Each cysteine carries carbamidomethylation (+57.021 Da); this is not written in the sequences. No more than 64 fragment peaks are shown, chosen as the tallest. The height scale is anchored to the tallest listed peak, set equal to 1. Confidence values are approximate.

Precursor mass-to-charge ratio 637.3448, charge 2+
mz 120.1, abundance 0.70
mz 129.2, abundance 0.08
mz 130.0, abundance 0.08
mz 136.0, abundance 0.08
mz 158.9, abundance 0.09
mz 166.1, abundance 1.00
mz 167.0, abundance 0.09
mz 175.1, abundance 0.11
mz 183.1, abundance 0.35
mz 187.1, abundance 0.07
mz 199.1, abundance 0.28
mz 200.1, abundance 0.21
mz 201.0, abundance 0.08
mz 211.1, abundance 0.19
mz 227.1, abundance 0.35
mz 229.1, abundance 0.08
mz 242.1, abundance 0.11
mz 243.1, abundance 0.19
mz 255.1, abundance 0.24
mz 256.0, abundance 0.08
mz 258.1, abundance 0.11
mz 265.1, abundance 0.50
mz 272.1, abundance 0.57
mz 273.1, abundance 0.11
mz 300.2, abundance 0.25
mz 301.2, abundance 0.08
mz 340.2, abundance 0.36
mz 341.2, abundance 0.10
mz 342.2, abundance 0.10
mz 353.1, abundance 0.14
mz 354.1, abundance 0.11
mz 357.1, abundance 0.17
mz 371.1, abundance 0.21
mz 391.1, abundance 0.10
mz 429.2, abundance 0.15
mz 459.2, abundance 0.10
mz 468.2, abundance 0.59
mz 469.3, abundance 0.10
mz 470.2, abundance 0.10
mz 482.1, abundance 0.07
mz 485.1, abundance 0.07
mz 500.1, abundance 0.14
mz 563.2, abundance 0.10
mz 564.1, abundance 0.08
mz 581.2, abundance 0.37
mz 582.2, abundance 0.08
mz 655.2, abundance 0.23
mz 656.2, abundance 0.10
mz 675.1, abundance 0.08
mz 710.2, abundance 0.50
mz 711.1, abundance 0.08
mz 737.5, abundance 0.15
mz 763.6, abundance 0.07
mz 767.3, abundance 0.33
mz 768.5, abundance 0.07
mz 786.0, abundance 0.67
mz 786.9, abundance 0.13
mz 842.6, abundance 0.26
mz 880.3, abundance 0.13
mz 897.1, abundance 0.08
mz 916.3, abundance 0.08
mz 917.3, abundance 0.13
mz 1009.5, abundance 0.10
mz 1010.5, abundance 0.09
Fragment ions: 166.1 y1, 265.1 y2, 300.2 b2, 767.3 b6, 880.3 b7, 1009.5 b8, 272.1 a2, 482.1 a4, 120.1 immonium F
Possible sequences:
- WLPIEQLEVF 98%
Mods: none
Calculated mass: 1272.6754 Da
Share of listed intensity explained: 29%
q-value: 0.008
From protein: tRNA selenocysteine-associated protein 1 (Secp43, Q8SXG7)
Residues: 327-336
Species: Drosophila melanogaster
Neutral mass: 1272.675 Da
Order taken from the database: W1-L2, P3-Q6

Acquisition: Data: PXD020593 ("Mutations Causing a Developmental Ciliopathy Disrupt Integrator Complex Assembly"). The study's record names Drosophila melanogaster and Homo sapiens. The sample: strain: S2. Proteins were cut into peptides with trypsin. The measurements were made on Orbitrap Fusion. Fragment masses are of low resolution, good to about 0.5 m/z.